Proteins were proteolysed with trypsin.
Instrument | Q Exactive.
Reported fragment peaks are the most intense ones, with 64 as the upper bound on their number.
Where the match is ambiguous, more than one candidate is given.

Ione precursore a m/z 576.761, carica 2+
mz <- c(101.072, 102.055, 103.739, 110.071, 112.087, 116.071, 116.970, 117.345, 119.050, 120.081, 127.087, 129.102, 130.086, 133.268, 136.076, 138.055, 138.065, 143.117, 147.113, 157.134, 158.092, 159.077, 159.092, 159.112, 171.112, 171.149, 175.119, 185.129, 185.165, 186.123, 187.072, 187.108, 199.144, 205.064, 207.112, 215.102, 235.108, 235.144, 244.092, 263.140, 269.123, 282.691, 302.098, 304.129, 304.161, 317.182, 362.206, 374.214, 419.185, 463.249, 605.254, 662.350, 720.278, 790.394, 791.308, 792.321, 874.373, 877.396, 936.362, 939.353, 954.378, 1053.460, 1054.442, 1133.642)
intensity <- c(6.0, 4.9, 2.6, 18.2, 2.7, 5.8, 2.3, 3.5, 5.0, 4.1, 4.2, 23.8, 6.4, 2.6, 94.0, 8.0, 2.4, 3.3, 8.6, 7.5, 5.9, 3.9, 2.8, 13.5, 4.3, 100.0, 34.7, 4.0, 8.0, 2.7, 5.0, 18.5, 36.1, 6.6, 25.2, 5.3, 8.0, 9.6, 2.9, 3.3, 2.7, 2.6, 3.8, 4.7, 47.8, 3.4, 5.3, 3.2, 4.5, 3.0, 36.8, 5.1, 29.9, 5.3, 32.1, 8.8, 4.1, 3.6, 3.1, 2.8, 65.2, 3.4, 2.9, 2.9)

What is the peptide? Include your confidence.
VVYADGEDER 0.99

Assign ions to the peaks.
102.055 = immonium E | 112.087 = immonium R-NH3 | 136.076 = immonium Y | 158.092 = y1-NH3 | 159.077 = internal-AD-CO | 171.149 = a2 | 175.119 = y1 | 187.072 = internal-AD | 199.144 = b2 | 207.112 = internal-YA-CO | 235.108 = internal-YA | 235.144 = internal-VY-CO | 244.092 = internal-ADG | 263.140 = internal-VY | 302.098 = internal-DGE | 304.161 = y2 | 362.206 = b3 | 419.185 = y3 | 605.254 = y5 | 720.278 = y6 | 791.308 = y7 | 936.362 = y8-H2O | 954.378 = y8 | 1053.460 = y9

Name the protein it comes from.
Phosphate acetyl/butyryl transferase (L490_3445, A0ABR4RIZ7), residues 445 to 454.

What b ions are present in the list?
b2 and b3.

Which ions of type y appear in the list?
y1, y2, y3, y5, y6, y7, y8 and y9.

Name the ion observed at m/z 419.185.
The m/z 419.185 peak is y3, meaning the last 3 residues (DER), charge 1+.